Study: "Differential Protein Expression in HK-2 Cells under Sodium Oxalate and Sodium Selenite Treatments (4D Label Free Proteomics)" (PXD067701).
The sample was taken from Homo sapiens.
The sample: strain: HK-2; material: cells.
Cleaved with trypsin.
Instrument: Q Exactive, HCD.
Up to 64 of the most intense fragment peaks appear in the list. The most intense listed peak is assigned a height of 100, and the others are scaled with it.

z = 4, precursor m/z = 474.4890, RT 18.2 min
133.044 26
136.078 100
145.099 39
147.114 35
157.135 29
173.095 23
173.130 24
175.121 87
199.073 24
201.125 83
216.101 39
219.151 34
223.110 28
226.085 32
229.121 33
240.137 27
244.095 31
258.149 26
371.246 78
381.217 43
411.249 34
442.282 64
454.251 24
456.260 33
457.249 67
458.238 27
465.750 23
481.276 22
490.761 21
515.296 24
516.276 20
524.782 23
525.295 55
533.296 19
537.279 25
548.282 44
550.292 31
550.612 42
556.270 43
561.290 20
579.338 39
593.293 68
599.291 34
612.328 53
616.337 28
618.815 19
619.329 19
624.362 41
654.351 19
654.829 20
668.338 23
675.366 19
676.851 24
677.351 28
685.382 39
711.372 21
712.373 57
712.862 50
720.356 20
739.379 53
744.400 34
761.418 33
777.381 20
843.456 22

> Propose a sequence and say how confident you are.
1. VENEAEKDLQC(+57.02)HAPVR [0.99]

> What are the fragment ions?
133.044 Imm-C(cam), 175.121 y1, 201.125 a2, 229.121 b2, 371.246 y3, 442.282 y4, 490.761 y8 2+, 548.282 y9 2+, 556.270 y14 3+, 579.338 y5, 599.291 y15 3+, 612.328 y10 2+, 668.338 y11-NH3 2+, 676.851 y11 2+, 677.351 y11 2+ isotope, 712.373 y12 2+, 739.379 y6

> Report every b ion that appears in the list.
b2.